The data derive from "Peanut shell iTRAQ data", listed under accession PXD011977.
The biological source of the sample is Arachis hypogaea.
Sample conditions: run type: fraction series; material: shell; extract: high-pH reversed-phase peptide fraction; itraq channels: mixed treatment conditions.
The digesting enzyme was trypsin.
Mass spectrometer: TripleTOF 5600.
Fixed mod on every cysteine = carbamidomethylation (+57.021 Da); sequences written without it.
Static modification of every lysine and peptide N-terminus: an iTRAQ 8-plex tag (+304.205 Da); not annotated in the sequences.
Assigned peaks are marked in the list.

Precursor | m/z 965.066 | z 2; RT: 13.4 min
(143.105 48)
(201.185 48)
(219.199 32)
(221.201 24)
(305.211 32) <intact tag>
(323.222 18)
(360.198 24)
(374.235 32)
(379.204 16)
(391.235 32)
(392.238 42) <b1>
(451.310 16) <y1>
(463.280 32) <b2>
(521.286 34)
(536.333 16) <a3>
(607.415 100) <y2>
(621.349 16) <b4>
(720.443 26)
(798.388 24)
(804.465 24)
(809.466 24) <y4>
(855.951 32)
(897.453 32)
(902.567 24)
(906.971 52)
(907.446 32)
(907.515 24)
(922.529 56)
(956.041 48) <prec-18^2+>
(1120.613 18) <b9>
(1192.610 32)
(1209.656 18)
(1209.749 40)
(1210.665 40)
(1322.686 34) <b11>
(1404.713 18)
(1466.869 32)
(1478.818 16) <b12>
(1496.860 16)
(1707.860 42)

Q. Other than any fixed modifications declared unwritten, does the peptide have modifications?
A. No, none to report.

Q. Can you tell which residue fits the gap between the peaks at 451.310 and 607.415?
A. Observed 156.105, residue mass 156.101, matched to arginine (R).

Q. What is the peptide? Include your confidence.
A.
1) SATGVGVMLSDRK - 99%

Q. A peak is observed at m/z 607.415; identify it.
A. Peak at m/z 607.415, assigned y2: the last 2 residues (RK), charge 1+.

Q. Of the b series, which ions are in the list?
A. b1, b2, b4, b9, b11 and b12.

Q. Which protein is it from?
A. S-(hydroxymethyl)glutathione dehydrogenase (Ahy_A06g027814, A0A445CPZ0), residues 118 to 130 (shared; other genes: 3).